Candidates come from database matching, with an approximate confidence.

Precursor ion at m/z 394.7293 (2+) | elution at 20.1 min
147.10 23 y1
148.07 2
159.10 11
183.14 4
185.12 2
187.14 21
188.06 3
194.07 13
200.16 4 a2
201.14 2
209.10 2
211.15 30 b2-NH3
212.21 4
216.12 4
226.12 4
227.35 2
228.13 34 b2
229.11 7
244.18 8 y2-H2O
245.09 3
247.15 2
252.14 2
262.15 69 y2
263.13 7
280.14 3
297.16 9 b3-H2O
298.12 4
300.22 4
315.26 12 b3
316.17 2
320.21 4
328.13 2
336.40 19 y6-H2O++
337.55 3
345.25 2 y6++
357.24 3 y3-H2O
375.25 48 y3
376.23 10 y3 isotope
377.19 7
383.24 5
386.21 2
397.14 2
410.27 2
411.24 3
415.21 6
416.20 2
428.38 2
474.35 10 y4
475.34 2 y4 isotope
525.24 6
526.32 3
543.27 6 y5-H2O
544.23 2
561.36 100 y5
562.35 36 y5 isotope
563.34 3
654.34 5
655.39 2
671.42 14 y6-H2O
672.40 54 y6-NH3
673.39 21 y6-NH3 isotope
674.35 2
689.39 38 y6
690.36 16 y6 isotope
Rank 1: VQSVIDK (99%)
Mods: none; Cleavages seen: 6 of 6; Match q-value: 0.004; Order taken from the database: none

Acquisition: Experimental condition: material: plasma extracellular vesicles. Protease: trypsin. Instrument used: Orbitrap Fusion Lumos. Fragmentation used: HCD. Expect fragment mass errors of up to 0.5 m/z.